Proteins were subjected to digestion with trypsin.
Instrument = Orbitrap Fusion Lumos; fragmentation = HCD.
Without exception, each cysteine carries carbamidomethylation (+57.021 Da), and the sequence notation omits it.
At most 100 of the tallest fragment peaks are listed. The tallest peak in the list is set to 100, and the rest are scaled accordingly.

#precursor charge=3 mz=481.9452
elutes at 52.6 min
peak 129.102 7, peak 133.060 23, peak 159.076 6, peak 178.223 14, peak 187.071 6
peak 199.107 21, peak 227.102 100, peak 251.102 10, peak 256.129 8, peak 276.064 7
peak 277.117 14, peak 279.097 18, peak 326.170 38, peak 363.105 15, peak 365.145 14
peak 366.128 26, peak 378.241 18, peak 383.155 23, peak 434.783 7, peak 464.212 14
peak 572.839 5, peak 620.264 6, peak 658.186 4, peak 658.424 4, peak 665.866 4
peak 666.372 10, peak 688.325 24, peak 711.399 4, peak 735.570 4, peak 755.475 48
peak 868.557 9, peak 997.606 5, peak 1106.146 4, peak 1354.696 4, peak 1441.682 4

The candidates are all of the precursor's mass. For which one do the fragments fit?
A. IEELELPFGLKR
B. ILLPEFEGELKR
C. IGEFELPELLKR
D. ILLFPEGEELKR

Pick C, IGEFELPELLKR. How many b and y ions does each candidate match? 1 for A, 1 for B, 8 for C and 1 for D.

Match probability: 99%
Fragment ions:
755.475	y6
378.241	y6^2+
868.557	y7
434.783	y7^2+
572.839	y9^2+
997.606	y8
665.866	y11^2+
658.424	y5